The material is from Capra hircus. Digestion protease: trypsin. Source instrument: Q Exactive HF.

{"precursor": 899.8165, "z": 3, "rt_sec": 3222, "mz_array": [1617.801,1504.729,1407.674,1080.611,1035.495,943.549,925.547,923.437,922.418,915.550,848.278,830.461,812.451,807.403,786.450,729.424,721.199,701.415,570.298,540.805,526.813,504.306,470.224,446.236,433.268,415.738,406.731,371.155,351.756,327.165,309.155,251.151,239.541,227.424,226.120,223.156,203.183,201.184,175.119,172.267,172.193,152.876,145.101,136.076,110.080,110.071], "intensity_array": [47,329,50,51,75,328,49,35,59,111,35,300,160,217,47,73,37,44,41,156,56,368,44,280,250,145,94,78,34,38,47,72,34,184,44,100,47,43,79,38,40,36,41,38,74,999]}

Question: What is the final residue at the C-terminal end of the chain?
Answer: R, arginine.

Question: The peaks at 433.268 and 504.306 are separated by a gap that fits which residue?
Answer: Spacing 71.038 -> alanine (A), residue mass 71.037.

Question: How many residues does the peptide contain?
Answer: Peptide length = 22 residues.

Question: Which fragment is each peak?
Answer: 175.119 is y1, 446.236 is y4, 807.403 is y7, 922.418 is y8, 1035.495 is y9, 1407.674 is y13, 1504.729 is y14, 1617.801 is y15, 433.268 is b1, 504.306 is b2, 729.424 is b4, 830.461 is b5, 943.549 is b6, 1080.611 is b7, 540.805 is b7²⁺, 812.451 is b5-H2O, 925.547 is b6-H2O, 915.550 is a6, 223.156 is int. IH-CO, 226.120 is int. PQ, 251.151 is int. IH, 309.155 is int. PQT-H2O, 327.165 is int. PQT, 371.155 is int. PSGE, 470.224 is int. PSGEV, 110.071 is immonium H

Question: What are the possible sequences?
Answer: [+304.2054]-QAPQTIHLPSGEVLDVFDAAER (prob. 90%)

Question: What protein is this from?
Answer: Cytoplasmic aconitate hydratase (ACO1, A0A452DUT2), residues 737 to 758 (not unique: other genes encoding it, 2).